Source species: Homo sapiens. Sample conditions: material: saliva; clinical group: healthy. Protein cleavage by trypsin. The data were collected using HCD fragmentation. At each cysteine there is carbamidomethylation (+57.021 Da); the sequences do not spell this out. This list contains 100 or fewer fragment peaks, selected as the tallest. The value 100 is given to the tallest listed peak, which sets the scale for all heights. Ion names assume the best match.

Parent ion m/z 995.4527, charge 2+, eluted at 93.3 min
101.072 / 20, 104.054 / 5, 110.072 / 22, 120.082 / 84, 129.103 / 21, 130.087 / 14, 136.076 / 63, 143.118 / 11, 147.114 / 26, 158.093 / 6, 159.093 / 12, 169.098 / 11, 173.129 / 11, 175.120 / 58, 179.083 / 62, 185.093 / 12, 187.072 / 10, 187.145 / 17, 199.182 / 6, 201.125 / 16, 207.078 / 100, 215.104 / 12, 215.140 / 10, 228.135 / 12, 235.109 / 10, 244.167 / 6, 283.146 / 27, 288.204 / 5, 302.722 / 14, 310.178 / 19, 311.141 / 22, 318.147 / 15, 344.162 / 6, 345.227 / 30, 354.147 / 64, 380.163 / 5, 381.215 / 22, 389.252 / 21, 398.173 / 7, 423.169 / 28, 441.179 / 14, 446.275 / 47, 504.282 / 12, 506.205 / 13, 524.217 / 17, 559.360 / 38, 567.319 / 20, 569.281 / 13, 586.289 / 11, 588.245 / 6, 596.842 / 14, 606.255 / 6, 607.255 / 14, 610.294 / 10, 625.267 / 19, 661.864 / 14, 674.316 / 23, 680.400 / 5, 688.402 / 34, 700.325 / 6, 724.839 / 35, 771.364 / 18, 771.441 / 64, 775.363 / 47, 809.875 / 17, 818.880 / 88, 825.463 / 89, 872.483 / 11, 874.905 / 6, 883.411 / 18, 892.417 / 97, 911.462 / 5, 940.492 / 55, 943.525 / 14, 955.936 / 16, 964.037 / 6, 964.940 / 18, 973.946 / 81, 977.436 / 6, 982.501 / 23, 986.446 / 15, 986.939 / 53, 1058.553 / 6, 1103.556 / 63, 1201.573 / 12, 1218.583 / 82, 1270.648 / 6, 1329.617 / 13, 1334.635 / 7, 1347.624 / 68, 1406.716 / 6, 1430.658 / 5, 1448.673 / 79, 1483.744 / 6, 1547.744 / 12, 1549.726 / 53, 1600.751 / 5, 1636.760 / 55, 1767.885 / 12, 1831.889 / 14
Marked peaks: y1 at 175.120, y2 at 288.204, y3 at 345.227, y4 at 446.275, y5 at 559.360, y6 at 688.402, y7 at 825.463, y8 at 940.492, y9 at 1103.556, y10 at 1218.583, y11 at 1347.624, y11^2+ at 674.316, y12 at 1448.673, y12^2+ at 724.839, y13 at 1549.726, y13^2+ at 775.363, y14 at 1636.760, y14^2+ at 818.880, y15^2+ at 892.417, b1 at 207.078, b2 at 354.147, b3 at 441.179, y1-NH3 at 158.093, y11-H2O at 1329.617, y12-H2O at 1430.658, y14-H2O^2+ at 809.875, y15-H2O^2+ at 883.411, b3-H2O at 423.169, b4-H2O at 524.217, b5-H2O at 625.267, a1 at 179.083, precursor-H2O^2+ at 986.446, precursor-NH3^2+ at 986.939, internal-IT-CO at 187.145, internal-IT at 215.140, internal-FS at 235.109, immonium H at 110.072, immonium F at 120.082, immonium Y at 136.076
Top hit: [Carbamyl]-YFSTTEDYDHEITGLR
Estimated probability: 99%
Alternatives: none
Modified residues: carbamylation on the N-terminus
Chemical formula: C87H124N22O32
Error: +7.9 ppm
Share of listed intensity explained: 66%
Source protein: Pancreatic adenocarcinoma up-regulated factor (ZG16B, Q96DA0)
Species: Homo sapiens
Order not fixed by the main ion series: none